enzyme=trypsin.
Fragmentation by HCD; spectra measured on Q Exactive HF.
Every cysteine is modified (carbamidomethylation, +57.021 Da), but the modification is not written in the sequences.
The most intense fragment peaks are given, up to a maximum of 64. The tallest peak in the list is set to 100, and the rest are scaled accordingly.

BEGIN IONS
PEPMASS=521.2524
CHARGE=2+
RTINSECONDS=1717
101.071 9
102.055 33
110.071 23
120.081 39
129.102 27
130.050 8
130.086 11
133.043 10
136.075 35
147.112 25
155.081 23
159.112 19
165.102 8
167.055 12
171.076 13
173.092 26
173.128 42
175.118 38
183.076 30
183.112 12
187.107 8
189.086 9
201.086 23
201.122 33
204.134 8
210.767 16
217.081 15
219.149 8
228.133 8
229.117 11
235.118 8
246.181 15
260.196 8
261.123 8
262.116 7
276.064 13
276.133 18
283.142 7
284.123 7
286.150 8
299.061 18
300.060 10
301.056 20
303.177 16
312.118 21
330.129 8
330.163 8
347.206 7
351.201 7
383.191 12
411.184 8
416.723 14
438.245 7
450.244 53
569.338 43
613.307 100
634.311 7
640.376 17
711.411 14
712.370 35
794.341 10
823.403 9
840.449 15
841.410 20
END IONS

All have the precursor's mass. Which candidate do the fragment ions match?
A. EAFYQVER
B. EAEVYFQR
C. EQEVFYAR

Pick B, EAEVYFQR.

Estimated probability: 0.99
Ion assignments:
* 613.307 = y4
* 450.244 = y3
* 120.081 = imm F
* 175.118 = y1
* 136.075 = imm Y
* 712.370 = y5
* 102.055 = a1
* 201.122 = internal EV-28
* 183.076 = b2-18
* 173.092 = a2
* 201.086 = b2
* 312.118 = b3-18
* 841.410 = y6
* 276.133 = internal FQ
* 303.177 = y2
* 229.117 = internal EV
* 101.071 = imm Q
* 823.403 = y6-18
* 286.150 = y2-17
* 330.129 = b3
* 411.184 = b4-18